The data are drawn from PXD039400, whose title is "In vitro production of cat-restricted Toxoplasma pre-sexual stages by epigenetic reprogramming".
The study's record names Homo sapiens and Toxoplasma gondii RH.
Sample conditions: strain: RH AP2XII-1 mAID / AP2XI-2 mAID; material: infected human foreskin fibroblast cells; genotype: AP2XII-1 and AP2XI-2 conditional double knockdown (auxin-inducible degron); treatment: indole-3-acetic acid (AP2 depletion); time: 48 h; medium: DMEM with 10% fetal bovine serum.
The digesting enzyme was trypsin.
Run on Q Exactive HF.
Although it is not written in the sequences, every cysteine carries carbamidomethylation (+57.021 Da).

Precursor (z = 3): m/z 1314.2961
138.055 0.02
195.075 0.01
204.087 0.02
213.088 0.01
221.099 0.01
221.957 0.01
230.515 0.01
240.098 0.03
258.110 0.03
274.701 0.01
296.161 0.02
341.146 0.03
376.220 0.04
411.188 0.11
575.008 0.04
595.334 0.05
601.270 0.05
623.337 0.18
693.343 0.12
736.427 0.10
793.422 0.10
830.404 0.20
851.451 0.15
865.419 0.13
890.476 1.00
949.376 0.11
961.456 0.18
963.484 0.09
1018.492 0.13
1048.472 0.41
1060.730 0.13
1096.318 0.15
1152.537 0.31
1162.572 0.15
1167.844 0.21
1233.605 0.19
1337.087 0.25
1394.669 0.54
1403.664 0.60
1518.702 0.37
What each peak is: {"376.220": "y3+", "693.343": "y6+", "830.404": "y7+", "1048.472": "y9+", "1403.664": "y13+", "1518.702": "y14+", "258.110": "b2+", "240.098": "b2-H2O+", "341.146": "b3-H2O+", "963.484": "b9-H2O+", "296.161": "TPP internal", "411.188": "PPTD internal"}
Assignment: EQTPPTDLVLDGEDLELESVELDGNALSMHSTETQK, 0.60